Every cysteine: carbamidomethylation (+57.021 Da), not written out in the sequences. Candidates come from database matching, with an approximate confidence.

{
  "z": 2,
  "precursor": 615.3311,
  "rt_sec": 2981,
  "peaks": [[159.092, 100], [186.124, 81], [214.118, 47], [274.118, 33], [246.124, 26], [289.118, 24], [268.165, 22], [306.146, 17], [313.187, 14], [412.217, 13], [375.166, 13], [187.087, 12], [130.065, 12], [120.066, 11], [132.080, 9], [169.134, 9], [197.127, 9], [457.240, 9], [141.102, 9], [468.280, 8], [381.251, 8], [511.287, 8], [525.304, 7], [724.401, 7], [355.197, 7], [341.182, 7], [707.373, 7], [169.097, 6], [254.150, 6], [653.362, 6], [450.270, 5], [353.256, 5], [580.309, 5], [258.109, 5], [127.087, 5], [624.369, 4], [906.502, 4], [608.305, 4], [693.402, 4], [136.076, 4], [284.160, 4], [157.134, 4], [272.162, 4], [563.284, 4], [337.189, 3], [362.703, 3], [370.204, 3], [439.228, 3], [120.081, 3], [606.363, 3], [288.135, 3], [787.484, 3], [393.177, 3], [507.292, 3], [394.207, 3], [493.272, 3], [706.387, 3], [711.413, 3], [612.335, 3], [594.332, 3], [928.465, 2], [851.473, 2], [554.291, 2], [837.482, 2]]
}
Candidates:
1. NVVGSPVAISWT (0.99)
Mods: none; Formula: C56H88N14O17; Explained intensity: 72%; Backbone bonds with an ion: 9 of 11; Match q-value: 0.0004; Protein match: Subtilisin-like protease (OLEA9_A038678, A0A8S0Q1I6); Protein positions: 757-768
Fragment assignments:
120.066 y1
159.092 imm. W
169.134 int(PV-CO)
186.124 a2
197.127 int(PV)
214.118 b2
246.124 int(SW-CO)
254.150 int(AIS-H2O)
268.165 int(PVA)
272.162 int(AIS)
274.118 int(SW)
284.160 int(SPV)
288.135 y2-H2O
306.146 y2
313.187 b3
341.182 int(VGSP)
355.197 int(SPVA)
375.166 y3-H2O
381.251 int(PVAI)
393.177 y3
439.228 b5-H2O
457.240 b5
468.280 int(PVAIS)
554.291 b6
653.362 b7
706.387 b8-H2O
707.373 b8-NH3
724.401 b8
837.482 b9
906.502 b10-H2O

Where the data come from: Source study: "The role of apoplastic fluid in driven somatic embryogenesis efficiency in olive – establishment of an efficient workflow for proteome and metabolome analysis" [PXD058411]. Derived from Olea europaea subsp. europaea. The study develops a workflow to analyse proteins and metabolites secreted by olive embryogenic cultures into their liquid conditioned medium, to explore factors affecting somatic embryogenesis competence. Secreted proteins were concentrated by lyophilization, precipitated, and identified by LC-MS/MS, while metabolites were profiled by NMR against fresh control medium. Conditioned medium centrifuged, filtered (0.45/0.22 µm), lyophilized, TCA/acetone precipitated (or loaded directly), S-Trap trypsin digestion, C18 StageTip cleanup; nanoLC on 50 cm C18, 90 min gradient, Orbitrap Exploris 240 positive DDA top20 HCD. Sample details: strain: cultivar Galega vulgar, embryogenic line; material: conditioned culture medium (secretome). The proteins had been digested by trypsin. The mass spectrometer was Orbitrap Exploris 240.